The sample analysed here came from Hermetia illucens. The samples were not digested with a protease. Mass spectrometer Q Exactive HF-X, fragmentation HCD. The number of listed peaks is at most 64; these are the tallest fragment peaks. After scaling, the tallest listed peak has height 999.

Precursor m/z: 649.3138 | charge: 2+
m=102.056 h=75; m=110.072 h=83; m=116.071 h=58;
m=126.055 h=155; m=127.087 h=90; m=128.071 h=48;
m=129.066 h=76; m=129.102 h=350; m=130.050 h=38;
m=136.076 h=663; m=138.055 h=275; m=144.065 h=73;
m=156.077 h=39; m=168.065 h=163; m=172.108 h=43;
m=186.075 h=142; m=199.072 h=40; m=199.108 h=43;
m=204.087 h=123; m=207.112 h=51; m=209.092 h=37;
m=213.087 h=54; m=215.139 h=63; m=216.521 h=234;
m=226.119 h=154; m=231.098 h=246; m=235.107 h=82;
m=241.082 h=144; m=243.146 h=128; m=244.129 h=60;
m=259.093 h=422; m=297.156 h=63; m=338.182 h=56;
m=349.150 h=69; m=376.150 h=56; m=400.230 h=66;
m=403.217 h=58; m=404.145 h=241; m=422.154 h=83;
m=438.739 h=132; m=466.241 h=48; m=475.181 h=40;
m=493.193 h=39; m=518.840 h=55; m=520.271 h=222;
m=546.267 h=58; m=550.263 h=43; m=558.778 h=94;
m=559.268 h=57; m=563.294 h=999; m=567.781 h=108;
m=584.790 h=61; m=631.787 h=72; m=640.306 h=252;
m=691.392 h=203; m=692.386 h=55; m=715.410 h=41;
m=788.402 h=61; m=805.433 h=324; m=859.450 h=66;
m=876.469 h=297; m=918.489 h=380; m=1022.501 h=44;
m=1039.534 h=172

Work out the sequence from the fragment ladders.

The precursor, m/z 649.3138 with charge state 2+, has neutral mass 1296.613 Da.

Reading from the C-terminal end, the y series starts at water plus a proton (19.018):
y2 338.182: +319.164 = possibly R + Y (order not shown)
y3 466.241: +128.059 = Q
y4 563.294: +97.053 = P
y5 691.392: +128.098 = K
y6 805.433: +114.041 = N
y7 876.469: +71.036 = A
y8 1039.534: +163.065 = Y
MH+ - last y ion: 258.09 = tentatively E + E

b ions in order from the N-terminus, measured from a proton (1.007):
b2 259.093: +258.086 = tentatively E + E
b3 422.154: +163.061 = Y
b4 493.193: +71.039 = A

Reading, N- to C-terminus: [gap 258.086]YANKPQ[gap 319.164] (unresolved stretches are given as masses).

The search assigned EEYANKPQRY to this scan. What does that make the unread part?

EE weighs 258.085, for the gap of 258.086.
RY weighs 319.164, for the gap of 319.164.
Calculated mass 1296.610 Da; observed 1296.613 Da.

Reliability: near certain
Annotation: a1 = 102.056, immonium Y = 136.076, YA-CO internal = 207.112, PQ internal = 226.119, a2 = 231.098, YA internal = 235.107, b2-H2O = 241.082, NK internal = 243.146, b2 = 259.093, y2 = 338.182, YAN internal = 349.150, y6^2 = 403.217, b3-H2O = 404.145, b3 = 422.154, y7^2 = 438.739, y3 = 466.241, b4-H2O = 475.181, b4 = 493.193, y8^2 = 520.271, y4-NH3 = 546.267, b9-NH3^2 = 550.263, b9^2 = 558.778, y4 = 563.294, y9^2 = 584.790, parent-H2O^2 = 640.306, y5 = 691.392, y6-NH3 = 788.402, y6 = 805.433, y7-NH3 = 859.450, y7 = 876.469, y8-NH3 = 1022.501, y8 = 1039.534